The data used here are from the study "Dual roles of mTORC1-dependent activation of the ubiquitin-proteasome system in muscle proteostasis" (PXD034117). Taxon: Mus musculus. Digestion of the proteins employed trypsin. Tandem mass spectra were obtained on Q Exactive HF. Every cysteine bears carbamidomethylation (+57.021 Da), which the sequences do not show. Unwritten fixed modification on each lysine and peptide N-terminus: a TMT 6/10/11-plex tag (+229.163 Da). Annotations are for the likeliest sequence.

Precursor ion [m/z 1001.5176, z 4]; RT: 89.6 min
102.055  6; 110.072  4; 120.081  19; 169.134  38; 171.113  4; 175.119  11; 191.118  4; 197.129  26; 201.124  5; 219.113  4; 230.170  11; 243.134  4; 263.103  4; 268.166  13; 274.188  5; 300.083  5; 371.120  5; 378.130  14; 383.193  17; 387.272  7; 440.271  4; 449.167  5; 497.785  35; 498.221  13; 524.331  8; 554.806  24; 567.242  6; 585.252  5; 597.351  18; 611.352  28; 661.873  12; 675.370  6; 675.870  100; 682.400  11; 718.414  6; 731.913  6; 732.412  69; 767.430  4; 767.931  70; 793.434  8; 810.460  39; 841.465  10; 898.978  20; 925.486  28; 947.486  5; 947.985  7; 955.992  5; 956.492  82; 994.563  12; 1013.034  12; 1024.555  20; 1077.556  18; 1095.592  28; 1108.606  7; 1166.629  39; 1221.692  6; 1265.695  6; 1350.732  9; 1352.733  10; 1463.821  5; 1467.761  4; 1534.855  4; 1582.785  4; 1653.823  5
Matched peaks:
m/z 102.055: E immonium
m/z 110.072: H immonium
m/z 120.081: F immonium
m/z 169.134: int(PV-CO)
m/z 171.113: int(VA)
m/z 175.119: y1+
m/z 191.118: int(AF-CO)
m/z 197.129: int(PV)
m/z 219.113: int(AF)
m/z 230.170: tag ion
m/z 243.134: int(IE)
m/z 263.103: int(FD)
m/z 268.166: int(PVA)
m/z 274.188: y2+
m/z 378.130: int(FDD)
m/z 383.193: int(PVAD)
m/z 387.272: y3+
m/z 440.271: b3++
m/z 449.167: int(AFDD)
m/z 497.785: b4++
m/z 498.221: int(PVADD)
m/z 524.331: y4+
m/z 554.806: b5++
m/z 585.252: int(PVADDS)
m/z 675.870: b7++
m/z 682.400: y6+
m/z 732.412: b8++
m/z 767.931: b9++
m/z 793.434: y7-NH3+
m/z 810.460: y7+
m/z 841.465: b10++
m/z 898.978: b11++
m/z 925.486: y8+
m/z 947.486: b12-H2O++
m/z 947.985: b12-NH3++
m/z 956.492: b12++
m/z 994.563: b4+
m/z 1013.034: b13++
m/z 1024.555: y9+
m/z 1077.556: b14++
m/z 1095.592: y10+
m/z 1108.606: b5+
m/z 1166.629: y11+
m/z 1221.692: b6+
m/z 1265.695: y12+
m/z 1350.732: b7+
m/z 1352.733: y13+
m/z 1463.821: b8+
m/z 1467.761: y14+
m/z 1534.855: b9+
m/z 1582.785: y15+
m/z 1653.823: y16+
Sequences that fit:
* YKEDNIELAFDDLEPVADDSVAAVDQASHLVR 0.99
Chemical formula: C170[13C]8H278N42[15N]2O60 | Precursor error: +3.7 ppm | Cleavages seen: 27 of 31 | Protein: Unconventional myosin-XVIIIa (Myo18a, Q9JMH9) | Location: 833-864 | Stretches of unproven order: Y1-E3, P15-V16, A27-S28